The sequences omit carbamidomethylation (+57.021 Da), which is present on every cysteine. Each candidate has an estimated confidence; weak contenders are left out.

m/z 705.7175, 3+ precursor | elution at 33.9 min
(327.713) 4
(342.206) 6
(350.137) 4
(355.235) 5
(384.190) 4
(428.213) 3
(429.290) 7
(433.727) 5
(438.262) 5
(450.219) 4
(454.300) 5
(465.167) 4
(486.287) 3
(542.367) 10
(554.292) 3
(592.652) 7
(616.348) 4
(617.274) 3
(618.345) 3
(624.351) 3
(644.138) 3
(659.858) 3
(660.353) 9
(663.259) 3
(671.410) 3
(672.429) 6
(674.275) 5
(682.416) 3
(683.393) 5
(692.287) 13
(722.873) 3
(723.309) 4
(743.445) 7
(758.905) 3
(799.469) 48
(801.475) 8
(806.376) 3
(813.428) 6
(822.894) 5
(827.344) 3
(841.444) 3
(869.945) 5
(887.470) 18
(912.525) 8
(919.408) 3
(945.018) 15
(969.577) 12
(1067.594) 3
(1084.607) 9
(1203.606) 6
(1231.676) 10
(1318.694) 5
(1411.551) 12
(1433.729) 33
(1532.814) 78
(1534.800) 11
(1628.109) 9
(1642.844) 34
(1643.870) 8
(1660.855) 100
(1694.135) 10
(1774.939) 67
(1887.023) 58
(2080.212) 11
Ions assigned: 342.206 b3, 350.137 int DSF, 355.235 y3-NH3, 429.290 y4, 465.167 int DSFD, 542.367 y5, 616.348 y12^2, 659.858 y13^2, 671.410 y6, 682.416 b6, 799.469 y8, 887.470 y17^2, 969.577 y10, 1067.594 y11-NH3, 1084.607 y11, 1203.606 b11, 1231.676 y12, 1318.694 y13, 1433.729 y14, 1532.814 y15, 1642.844 y16-H2O, 1660.855 y16, 1887.023 y18
Sequences that fit:
1) EVIIQVDSFDGLGAEIGKPK - 0.99
Precursor error: +2.2 ppm | Cleavages seen: 14 of 19 | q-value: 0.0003

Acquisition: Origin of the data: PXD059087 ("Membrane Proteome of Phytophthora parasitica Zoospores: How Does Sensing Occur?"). The sample analysed here came from Phytophthora nicotianae. Conditions of this sample: material: zoospore cell body membrane fraction; time: zoospore stage; medium: V8 liquid medium, then 2% water agar for 7 days, zoospores released in water; extract: membrane-enriched (Mem-PER), SDS-PAGE gel band in-gel tryptic digest. The sample was digested using trypsin. The instrument was timsTOF Pro.